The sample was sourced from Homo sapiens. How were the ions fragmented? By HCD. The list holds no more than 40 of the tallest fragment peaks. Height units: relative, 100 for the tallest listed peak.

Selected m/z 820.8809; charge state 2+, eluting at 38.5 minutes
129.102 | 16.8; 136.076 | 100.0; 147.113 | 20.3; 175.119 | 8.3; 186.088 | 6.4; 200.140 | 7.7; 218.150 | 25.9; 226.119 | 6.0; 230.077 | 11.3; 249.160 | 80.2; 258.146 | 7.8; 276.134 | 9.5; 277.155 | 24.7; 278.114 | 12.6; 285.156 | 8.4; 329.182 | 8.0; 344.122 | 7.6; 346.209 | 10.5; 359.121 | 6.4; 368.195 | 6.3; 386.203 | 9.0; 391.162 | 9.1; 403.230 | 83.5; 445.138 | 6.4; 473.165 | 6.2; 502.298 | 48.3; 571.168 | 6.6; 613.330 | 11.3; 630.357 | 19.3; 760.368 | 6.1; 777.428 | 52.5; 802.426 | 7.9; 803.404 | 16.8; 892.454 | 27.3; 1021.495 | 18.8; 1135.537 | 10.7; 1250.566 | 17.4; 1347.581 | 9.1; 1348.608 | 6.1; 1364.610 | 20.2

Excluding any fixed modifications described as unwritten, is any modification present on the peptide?
Yes, it bears deamidation on N4.

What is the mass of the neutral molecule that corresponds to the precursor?
Evaluating 2 × (m/z − 1.00728) gives 1639.747 Da.

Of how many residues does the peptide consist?
It contains 14 residues.

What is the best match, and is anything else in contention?
IYNN[Deamidated]NEDFQVGQAK (high)

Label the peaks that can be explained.
147.113 (y1); 218.150 (y2); 346.209 (y3); 403.230 (y4); 502.298 (y5); 630.357 (y6); 777.428 (y7); 892.454 (y8); 1021.495 (y9); 1135.537 (y10); 1250.566 (y11); 1364.610 (y12); 277.155 (b2); 129.102 (y1-H2O); 200.140 (y2-H2O); 329.182 (y3-NH3); 386.203 (y4-NH3); 613.330 (y6-NH3); 1347.581 (y12-NH3); 249.160 (a2); 186.088 (internal GQ); 230.077 (internal NN[Deamidated]); 276.134 (internal FQ); 278.114 (internal YN); 285.156 (internal QVG); 344.122 (internal NN[Deamidated]N); 359.121 (internal N[Deamidated]NE); 391.162 (internal DFQ); 473.165 (internal NN[Deamidated]NE); 136.076 (immonium Y)

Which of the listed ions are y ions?
y1, y2, y3, y4, y5, y6, y7, y8, y9, y10, y11 and y12.